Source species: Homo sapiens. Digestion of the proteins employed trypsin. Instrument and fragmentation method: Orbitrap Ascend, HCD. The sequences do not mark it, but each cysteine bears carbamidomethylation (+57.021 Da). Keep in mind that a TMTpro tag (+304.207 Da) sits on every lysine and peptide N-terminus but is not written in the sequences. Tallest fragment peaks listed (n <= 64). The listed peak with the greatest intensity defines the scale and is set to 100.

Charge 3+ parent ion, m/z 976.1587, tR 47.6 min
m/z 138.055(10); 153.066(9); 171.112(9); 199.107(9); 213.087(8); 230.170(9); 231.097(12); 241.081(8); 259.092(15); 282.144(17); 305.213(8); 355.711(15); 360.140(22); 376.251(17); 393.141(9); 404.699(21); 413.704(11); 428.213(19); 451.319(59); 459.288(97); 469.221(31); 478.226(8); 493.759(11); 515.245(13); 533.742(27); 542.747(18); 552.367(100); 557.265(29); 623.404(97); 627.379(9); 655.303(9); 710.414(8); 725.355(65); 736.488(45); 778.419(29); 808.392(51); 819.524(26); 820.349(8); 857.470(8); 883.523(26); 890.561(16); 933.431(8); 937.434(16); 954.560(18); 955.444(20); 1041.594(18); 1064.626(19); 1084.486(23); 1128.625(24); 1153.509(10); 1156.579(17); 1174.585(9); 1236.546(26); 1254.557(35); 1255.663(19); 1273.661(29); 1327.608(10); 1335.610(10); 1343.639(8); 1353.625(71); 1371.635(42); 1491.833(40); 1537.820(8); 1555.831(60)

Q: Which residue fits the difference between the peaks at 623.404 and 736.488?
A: gap=113.084; residue=leucine or isoleucine (L/I); residue mass=113.084

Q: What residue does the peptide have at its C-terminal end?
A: Lysine (K)

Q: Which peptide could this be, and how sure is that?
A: AT[+79.9663]PATEESTVPTTQSSAM[+15.9949]LATK
ID confidence: very high
Other contenders: none

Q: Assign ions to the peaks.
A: 171.112 [internal PT-CO] | 199.107 [internal PT] | 213.087 [internal TE-H2O] | 231.097 [internal TE] | 241.081 [internal EE-H2O] | 259.092 [internal EE] | 305.213 [whole tag] | 360.140 [internal TEE] | 376.251 [b1] | 393.141 [internal SSAM[+15.9949]] | 428.213 [internal PTTQ] | 451.319 [y1] | 459.288 [b2-H3PO4] | 515.245 [internal PTTQS] | 552.367 [y2] | 557.265 [b2] | 623.404 [y3] | 627.379 [b4-H3PO4] | 725.355 [b4] | 736.488 [y4] | 778.419 [y12²⁺] | 808.392 [b5-H2O] | 819.524 [y5-CH4SO] | 857.470 [b6-H3PO4] | 883.523 [y5] | 890.561 [y6-CH4SO] | 937.434 [b6-H2O] | 954.560 [y6] | 955.444 [b6] | 1041.594 [y7] | 1064.626 [y8-CH4SO] | 1084.486 [b7] | 1128.625 [y8] | 1153.509 [b8-H2O] | 1174.585 [b9-H3PO4] | 1254.557 [b9-H2O] | 1273.661 [b10-H3PO4] | 1343.639 [a10] | 1353.625 [b10-H2O] | 1371.635 [b10] | 1491.833 [y12-CH4SO] | 1537.820 [y12-H2O] | 1555.831 [y12]

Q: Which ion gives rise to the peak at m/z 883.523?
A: m/z 883.523 is due to y5, that is, the last 5 residues (MLATK), charge 1+.

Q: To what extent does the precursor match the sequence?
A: Calculated m/z 976.1586 implies an error of +0.1 ppm.

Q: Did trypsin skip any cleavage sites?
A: No site was missed.

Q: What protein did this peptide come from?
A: CaM kinase-like vesicle-associated protein (CAMKV, Q8NCB2), residues 434 to 455.